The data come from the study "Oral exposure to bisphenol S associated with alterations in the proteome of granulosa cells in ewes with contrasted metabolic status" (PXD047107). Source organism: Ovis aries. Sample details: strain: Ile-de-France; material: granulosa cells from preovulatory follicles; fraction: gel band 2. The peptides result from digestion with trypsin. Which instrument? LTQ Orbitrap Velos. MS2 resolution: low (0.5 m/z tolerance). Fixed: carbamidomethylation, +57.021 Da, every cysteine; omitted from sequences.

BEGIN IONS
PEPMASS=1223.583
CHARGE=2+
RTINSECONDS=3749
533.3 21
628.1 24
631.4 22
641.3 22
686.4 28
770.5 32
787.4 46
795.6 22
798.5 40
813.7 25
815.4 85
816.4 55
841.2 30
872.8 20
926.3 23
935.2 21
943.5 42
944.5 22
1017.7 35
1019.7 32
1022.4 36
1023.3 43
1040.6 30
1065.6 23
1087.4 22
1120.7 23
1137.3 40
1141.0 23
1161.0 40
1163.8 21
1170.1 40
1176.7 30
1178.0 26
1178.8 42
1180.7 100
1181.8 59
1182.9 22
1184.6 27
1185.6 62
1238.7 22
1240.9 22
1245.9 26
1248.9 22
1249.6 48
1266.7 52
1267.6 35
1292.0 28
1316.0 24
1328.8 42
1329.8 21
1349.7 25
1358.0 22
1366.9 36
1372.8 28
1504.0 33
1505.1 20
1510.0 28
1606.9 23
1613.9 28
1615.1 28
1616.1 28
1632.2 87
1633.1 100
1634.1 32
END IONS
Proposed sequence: NCELFEKHGEYGFQNALIVR + a sodium ion in place of a proton (+21.982 Da) (site open) (40%)
Marked peaks:
y10	1180.7
y14 isotope	1633.1
y14	1632.2
b6	815.4
y10 isotope	1181.8
b6 isotope	816.4
b10	1266.7
b10-NH3	1249.6
a6	787.4
b7	943.5
b6-NH3	798.5
y12	1366.9
y9	1017.7
b10 isotope	1267.6
y13	1504.0
b5	686.4
y7	813.7
b9-NH3	1120.7
b7 isotope	944.5
y7-H2O	795.6
y10-NH3	1163.8
y13 isotope	1505.1